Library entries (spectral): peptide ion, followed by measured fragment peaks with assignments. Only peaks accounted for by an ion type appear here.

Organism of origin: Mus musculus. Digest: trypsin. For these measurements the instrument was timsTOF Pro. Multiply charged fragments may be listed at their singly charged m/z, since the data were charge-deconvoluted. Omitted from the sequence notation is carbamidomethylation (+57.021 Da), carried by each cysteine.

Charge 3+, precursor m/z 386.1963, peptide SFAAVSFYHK
207.111: 8 = a2,
235.107: 7 = b2,
273.132: 12 = int YH-28,
284.172: 20 = y2,
301.128: 15 = int YH,
306.149: 7 = b3,
447.233: 21 = y3,
448.195: 5 = int FYH,
663.322: 9 = y5-18,
681.333: 100 = y5,
762.391: 6 = y6-18,
780.399: 39 = y6,
833.429: 2 = y7-18,
851.428: 3 = y7,
922.476: 2 = y8
P(correct): 0.99

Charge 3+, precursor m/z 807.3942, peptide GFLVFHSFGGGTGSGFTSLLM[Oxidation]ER
318.179: 10 = b3,
451.195: 9 = y3,
526.767: 12 = y9-17^2+,
564.277: 68 = y4,
578.786: 7 = y10^2+,
604.291: 9 = b12^2+,
613.361: 9 = y5-64,
667.319: 17 = b14-18^2+,
677.363: 24 = y5,
695.830: 14 = b15-18^2+,
701.379: 9 = b6,
764.391: 68 = y6,
801.395: 17 = p-18^3+,
801.446: 9 = y7-64,
865.443: 100 = y7,
1012.502: 23 = y8,
1069.535: 15 = y9,
1537.715: 12 = b16-18,
1555.731: 29 = b16,
1656.773: 27 = b17
P(correct): 0.99